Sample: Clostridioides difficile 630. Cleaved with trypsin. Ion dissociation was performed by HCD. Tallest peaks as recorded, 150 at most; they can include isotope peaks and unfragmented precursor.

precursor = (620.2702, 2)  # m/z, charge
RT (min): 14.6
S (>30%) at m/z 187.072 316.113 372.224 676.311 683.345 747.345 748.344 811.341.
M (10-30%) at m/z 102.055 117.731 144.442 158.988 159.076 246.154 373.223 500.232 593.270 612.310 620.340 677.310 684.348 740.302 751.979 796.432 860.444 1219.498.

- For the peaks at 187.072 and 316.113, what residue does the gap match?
  The peaks are 129.041 apart, matching glutamate (E) with residue mass 129.043.

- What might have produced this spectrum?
  ADELAM(ox)AM(ox)EAR (confidence 0.99)

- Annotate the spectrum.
  102.055 = imm(E) | 159.076 = a2 | 187.072 = b2 | 246.154 = y2 | 316.113 = b3 | 500.232 = b5 | 593.270 = y5 | 676.311 = y6-CH4SO | 677.310 = y6-CH4SO 13C | 740.302 = y6 | 747.345 = y7-CH4SO | 748.344 = y7-CH4SO 13C | 811.341 = y7

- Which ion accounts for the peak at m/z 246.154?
  It is y2 at m/z 246.154: the last 2 residues (AR), charge 1+.

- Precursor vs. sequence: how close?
  Using the theoretical m/z of 620.2708, one obtains an error of -1.0 ppm.